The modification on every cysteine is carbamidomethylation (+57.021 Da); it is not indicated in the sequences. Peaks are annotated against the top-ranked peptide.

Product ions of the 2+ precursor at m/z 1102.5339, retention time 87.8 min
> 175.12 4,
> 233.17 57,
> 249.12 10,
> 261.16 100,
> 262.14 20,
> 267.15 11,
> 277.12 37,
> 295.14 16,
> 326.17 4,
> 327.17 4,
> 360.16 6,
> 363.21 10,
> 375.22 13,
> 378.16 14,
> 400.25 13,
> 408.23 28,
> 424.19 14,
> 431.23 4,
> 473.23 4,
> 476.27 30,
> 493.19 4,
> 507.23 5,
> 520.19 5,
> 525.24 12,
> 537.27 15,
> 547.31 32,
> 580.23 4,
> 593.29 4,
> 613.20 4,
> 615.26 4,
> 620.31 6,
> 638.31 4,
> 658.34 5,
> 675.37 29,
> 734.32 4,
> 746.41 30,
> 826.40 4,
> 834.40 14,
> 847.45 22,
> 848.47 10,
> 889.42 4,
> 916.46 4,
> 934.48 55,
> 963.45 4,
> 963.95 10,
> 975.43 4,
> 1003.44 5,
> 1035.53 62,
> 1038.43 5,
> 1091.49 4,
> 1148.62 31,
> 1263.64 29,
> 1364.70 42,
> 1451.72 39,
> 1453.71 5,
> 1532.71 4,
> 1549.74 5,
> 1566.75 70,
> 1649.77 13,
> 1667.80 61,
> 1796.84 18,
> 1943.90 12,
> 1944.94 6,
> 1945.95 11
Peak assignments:
y2 +DK: 262.14
y3 +L: 375.22
y4 +T: 476.27
y5 +A: 547.31
y6 +Q: 675.37
y7 +A: 746.41
y8 +T: 847.45
y9 +S: 934.48
y10 +T: 1035.53
y11 +L: 1148.62
y12 +D: 1263.64
y13 +T: 1364.70
y14 +S: 1451.72
y15 +D: 1566.75
y16 +T: 1667.80
y16^2: 834.40
y17 +E: 1796.84
y18 +F: 1943.90
b2 +IF: 261.16
b3 +F: 408.23
b4 +E: 537.27
b5 +T: 638.31
y6-NH3: 658.34
y9-H2O: 916.46
y16-H2O: 1649.77
y18-H2O^2: 963.45
y18-NH3^2: 963.95
b5-H2O: 620.31
b9-H2O: 1038.43
a2: 233.17
int FE-CO: 249.12
int FF-CO: 267.15
int FE: 277.12
int FF: 295.14
int FET-H2O: 360.16
int FET: 378.16
int FFE: 424.19
int FETD: 493.19
int FFET: 525.24
Peptide: IFFETDSTDLTSTAQATLDK
Confidence in the match: 99%
Alternative assignments: none in contention
Calculated mass: 2203.0532 Da
Error: +0.0 ppm
Bond coverage: 17 of 19
Protein match: Peptidoglycan-associated lipoprotein (pal, A0ABX6EKX6)
Position in protein: 68-87
Observed mass: 2203.053 Da

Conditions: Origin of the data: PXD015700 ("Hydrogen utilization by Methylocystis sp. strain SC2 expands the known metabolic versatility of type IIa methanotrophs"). Sample origin: Methylocystis hydrogenophila. Conditions of this sample: strain: SC2; material: cells. Digest: trypsin. The spectra were recorded on Q Exactive.